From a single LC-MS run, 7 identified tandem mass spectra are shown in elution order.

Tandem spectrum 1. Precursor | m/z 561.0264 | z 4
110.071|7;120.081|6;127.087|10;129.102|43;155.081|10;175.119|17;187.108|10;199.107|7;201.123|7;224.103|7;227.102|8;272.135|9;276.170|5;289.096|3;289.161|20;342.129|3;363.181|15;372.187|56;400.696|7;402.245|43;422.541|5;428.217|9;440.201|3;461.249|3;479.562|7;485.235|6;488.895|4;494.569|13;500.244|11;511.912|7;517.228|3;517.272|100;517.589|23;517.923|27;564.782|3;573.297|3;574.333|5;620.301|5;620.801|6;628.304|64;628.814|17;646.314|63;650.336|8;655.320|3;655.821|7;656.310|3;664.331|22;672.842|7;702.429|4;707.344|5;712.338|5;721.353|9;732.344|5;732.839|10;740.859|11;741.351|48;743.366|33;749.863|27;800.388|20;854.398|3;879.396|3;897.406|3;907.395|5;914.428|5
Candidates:
- KFQGIKHEC(+57.02)QANGPEDLNR	secure, 99%
Bonds covered: 14 of 18 | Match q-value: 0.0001 | Residues the ladder does not order: K1-F2, Q3-G4, H7-C9
Peak identities:
517.272 y4
628.304 y5-H2O
646.314 y5
372.187 y6^2+
741.351 b13-NH3^2+
402.245 y3
743.366 y6
749.863 b13^2+
664.331 b11^2+
289.161 y2
800.388 y7
175.119 y1
628.814 b10^2+
363.181 y6-H2O^2+
500.244 b13^3+
740.859 b13-H2O^2+
127.087 internal GP-CO
155.081 internal GP
272.135 y2-NH3
721.353 b12^2+
227.102 internal PE
400.696 y7^2+
110.071 imm. H
655.821 b11-NH3^2+
199.107 internal PE-CO
620.801 b10-NH3^2+ 13C
120.081 imm. F
276.170 b2
914.428 y8
574.333 b5
620.301 b10-NH3^2+
702.429 b6
289.096 internal C(+57.02)Q
564.782 b9^2+
897.406 y8-NH3
342.129 internal PED
461.249 b4
854.398 b15-NH3^2+
655.320 b11-H2O^2+

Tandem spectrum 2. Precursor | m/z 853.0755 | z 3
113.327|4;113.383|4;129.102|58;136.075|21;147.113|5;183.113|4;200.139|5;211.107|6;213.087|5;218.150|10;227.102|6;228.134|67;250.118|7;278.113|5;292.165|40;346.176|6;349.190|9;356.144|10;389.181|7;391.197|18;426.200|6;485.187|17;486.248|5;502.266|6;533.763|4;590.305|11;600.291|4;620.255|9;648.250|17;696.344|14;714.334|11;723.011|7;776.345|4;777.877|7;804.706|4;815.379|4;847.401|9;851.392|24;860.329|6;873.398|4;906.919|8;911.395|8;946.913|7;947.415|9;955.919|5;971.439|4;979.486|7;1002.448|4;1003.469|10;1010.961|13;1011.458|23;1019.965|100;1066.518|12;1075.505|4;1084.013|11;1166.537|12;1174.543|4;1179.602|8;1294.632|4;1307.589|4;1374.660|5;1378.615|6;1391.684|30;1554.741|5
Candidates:
- LNYKPEEEYPDLSKHNNHMAK	secure, 99%
Bonds covered: 19 of 20 | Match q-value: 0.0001 | Residues the ladder does not order: none
Peak identities:
1019.965 y17^2+
228.134 b2
129.102 y1-H2O
292.165 internal YK
1391.684 y12
851.392 y7
1011.458 y17-NH3^2+
136.075 imm. Y
391.197 b3
485.187 internal PEEE
648.250 internal PEEEY
696.344 y12^2+
1010.961 y17-H2O^2+
1066.518 y9
1166.537 b9
1084.013 y18^2+
714.334 y6
590.305 y10^2+
1003.469 b8
356.144 internal PEE
218.150 y2
349.190 y3
847.401 prec-NH3^3+
1179.602 y10
906.919 y15^2+
777.877 y13^2+
723.011 y18^3+
979.486 y8
250.118 internal NY-CO
426.200 y7^2+
227.102 internal PE
211.107 b2-NH3
1378.615 b11
502.266 b4-NH3
200.139 a2
147.113 y1
1374.660 y12-NH3
486.248 y4
213.087 internal PD
278.113 internal NY
1554.741 y13
600.291 y5
971.439 y16^2+
815.379 y20^3+
1294.632 y11
1075.505 y18-NH3^2+
533.763 y9^2+

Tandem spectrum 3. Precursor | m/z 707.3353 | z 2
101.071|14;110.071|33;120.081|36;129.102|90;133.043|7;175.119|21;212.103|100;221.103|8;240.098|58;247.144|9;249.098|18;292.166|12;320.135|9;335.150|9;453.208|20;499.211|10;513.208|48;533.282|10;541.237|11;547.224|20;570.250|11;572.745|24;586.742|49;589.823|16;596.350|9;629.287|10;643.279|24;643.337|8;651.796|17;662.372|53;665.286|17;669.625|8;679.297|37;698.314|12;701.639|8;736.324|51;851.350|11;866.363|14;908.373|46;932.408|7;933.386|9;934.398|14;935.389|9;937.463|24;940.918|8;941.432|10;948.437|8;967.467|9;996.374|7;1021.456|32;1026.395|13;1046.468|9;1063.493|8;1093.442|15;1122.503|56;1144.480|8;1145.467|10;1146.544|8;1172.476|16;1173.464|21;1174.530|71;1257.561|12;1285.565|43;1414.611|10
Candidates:
- KYTLGDAPDYDR	secure, 99%
Bonds covered: 9 of 11 | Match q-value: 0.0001 | Residues the ladder does not order: P8-D9, Y10-D11
Peak identities:
1122.503 y10
736.324 y6
908.373 y8
1285.565 y11
1021.456 y9
175.119 y1
453.208 y3
665.286 y5
292.166 b2
851.350 y7

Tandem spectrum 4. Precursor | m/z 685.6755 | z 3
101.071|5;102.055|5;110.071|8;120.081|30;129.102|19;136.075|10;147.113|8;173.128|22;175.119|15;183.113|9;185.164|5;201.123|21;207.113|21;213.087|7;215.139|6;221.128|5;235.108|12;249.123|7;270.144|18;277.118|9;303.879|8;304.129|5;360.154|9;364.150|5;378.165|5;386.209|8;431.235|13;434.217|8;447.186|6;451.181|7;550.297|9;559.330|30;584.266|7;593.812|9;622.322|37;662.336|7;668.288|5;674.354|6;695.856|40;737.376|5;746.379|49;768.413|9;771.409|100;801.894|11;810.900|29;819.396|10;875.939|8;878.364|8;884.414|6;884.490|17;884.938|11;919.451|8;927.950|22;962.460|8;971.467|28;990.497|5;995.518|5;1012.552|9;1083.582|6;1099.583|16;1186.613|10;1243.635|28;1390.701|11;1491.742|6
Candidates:
- ISSFETFGSSQLPDKGAQR	secure, 99%
Bonds covered: 15 of 18 | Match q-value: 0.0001 | Residues the ladder does not order: S3-F4, G16-Q18
Peak identities:
771.409 y7
746.379 y14^2+
695.856 y13^2+
622.322 y12^2+
559.330 y5
120.081 imm. F
810.900 y15^2+
1243.635 y12
971.467 y18^2+
173.128 a2
927.950 y17^2+
201.123 b2
207.113 internal SF-CO
270.144 b3-H2O
884.490 y8
1099.583 y10
175.119 y1
431.235 y4
235.108 internal SF
801.894 y15-H2O^2+
1390.701 y13
1186.613 y11
1012.552 y9
183.113 b2-H2O
593.812 y11^2+
277.118 internal FE
360.154 internal GSSQ
550.297 y10^2+
386.209 y7^2+
962.460 y18-H2O^2+
249.123 internal TF
451.181 internal SSFE
213.087 internal PD
1491.742 y14
674.354 y6
221.128 internal TF-CO
995.518 y9-NH3
364.150 internal SFE
102.055 imm. E
101.071 imm. Q
378.165 internal FET
737.376 y14-H2O^2+

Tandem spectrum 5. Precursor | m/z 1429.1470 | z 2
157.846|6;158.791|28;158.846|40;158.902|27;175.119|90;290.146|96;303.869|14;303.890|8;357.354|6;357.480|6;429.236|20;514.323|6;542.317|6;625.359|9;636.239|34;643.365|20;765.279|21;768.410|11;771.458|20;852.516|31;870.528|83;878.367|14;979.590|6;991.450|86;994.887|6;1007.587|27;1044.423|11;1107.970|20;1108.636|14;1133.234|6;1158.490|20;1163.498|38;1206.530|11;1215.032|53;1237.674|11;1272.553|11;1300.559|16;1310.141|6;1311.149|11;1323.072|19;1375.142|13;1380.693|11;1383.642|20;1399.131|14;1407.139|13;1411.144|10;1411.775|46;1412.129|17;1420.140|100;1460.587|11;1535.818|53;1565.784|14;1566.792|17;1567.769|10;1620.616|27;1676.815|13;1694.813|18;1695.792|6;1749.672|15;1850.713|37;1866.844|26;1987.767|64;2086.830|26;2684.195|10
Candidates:
- LVTDLTKVHTEC(+57.02)C(+57.02)HGDLLEC(+57.02)ADDR	secure, 99%
Bonds covered: 19 of 23 | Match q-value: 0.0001 | Residues the ladder does not order: L1-V2, G15-D16, C20-D22
Peak identities:
1420.140 prec-H2O^2+
290.146 y2
175.119 y1
991.450 y8
870.528 b8
1987.767 y16
1215.032 y20^2+
1163.498 y10
1850.713 y15
636.239 y5
852.516 b8-H2O
1007.587 b9
1620.616 y13
2086.830 y17
1866.844 b16
765.279 y6
771.458 b7
429.236 b4
643.365 b6
1107.970 y18^2+
1158.490 y19^2+
1323.072 y22^2+
1300.559 y11
1749.672 y14
1108.636 b10
878.367 y7
1460.587 y12
1272.553 y21^2+
1237.674 b11
1206.530 y20-NH3^2+
625.359 b6-H2O
542.317 b5
514.323 a5
979.590 a9

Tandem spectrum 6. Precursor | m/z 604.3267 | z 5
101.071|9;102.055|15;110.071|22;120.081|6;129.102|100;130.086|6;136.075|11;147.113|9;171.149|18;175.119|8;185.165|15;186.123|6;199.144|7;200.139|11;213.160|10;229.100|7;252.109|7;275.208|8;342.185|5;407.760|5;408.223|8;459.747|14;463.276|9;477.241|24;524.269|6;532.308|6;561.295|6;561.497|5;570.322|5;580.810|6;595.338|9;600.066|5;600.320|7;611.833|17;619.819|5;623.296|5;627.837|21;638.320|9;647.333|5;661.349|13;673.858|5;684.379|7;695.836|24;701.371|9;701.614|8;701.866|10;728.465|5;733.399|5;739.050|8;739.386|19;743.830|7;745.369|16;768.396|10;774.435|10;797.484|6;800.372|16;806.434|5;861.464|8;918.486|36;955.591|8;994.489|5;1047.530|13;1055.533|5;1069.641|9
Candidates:
- VVQGKEPAHLM(+15.99)SLFGGKPMIIYKGGTSR	probable, 90%
Bonds covered: 7 of 27 | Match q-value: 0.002 | Residues the ladder does not order: Q3-S12, F14-K17, P18-I21, Y22-K23, G24-S27
Peak identities:
477.241 y5
110.071 imm. H
171.149 a2
611.833 y11^2+
102.055 imm. E
136.075 imm. Y
768.396 y7
101.071 imm. Q
638.320 b12-H2O^2+
408.223 y11^3+
175.119 y1
199.144 b2
120.081 imm. F
647.333 b12^2+
342.185 internal PMI
806.434 y15^2+

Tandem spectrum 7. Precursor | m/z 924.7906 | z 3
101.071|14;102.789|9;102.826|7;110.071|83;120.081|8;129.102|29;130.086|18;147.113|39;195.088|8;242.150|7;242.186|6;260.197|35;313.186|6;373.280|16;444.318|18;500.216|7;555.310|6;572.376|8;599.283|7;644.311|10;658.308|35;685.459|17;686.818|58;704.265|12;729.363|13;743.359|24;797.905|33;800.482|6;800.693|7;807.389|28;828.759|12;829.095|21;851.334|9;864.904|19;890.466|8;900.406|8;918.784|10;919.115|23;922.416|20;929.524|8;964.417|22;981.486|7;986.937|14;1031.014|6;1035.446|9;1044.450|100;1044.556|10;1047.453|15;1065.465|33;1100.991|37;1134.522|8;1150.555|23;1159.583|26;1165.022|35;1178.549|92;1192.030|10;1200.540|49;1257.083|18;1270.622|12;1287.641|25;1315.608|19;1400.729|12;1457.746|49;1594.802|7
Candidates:
- (+42.01)-MDSGRDFLTLHGLQDDEDLQALLK	secure, 99%
Bonds covered: 19 of 23 | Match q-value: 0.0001 | Residues the ladder does not order: M1-D2, S3-D6
Peak identities:
1044.450 b18^2+
1178.549 b10
110.071 imm. H
686.818 b12^2+
1457.746 y13
1200.540 b21^2+
147.113 y1
1100.991 b19^2+
658.308 b11^2+
1165.022 b20^2+
260.197 y2
1065.465 b9
797.905 y14^2+
129.102 y1-H2O
807.389 b14^2+
1159.583 y10
1287.641 y11
743.359 b13^2+
919.115 prec-NH3^3+
1150.555 a10
964.417 b8
829.095 y22^3+ 13C
922.416 b16^2+
864.904 b15^2+
1315.608 b11
444.318 y4
130.086 y1-NH3
1257.083 b22^2+
685.459 y6
373.280 y3
1047.453 b9-H2O
101.071 imm. Q
986.937 b17^2+
1270.622 y11-NH3
828.759 y22^3+
1400.729 y12
704.265 b6
918.784 prec-H2O^3+
1192.030 b21-NH3^2+
1044.556 y9
851.334 b7
1035.446 b18-H2O^2+
572.376 y5
929.524 y8
120.081 imm. F
195.088 internal HG
1594.802 y14
242.150 internal LQ
800.482 y7
313.186 internal LQA
242.186 y2-H2O

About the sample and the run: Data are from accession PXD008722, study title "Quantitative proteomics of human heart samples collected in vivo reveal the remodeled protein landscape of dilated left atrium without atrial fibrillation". Source organism: Homo sapiens. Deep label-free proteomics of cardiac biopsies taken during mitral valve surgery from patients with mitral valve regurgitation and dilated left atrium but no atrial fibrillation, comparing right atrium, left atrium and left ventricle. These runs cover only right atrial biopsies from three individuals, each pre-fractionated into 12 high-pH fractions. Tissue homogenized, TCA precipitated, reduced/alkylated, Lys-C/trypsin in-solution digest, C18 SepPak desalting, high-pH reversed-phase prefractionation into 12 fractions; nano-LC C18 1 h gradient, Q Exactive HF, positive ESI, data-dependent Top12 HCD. Recorded for this sample: material: right atrium biopsy; clinical group: mitral valve regurgitation; fraction: 8. Peptides were generated by digestion with trypsin. Fragmentation mode: HCD.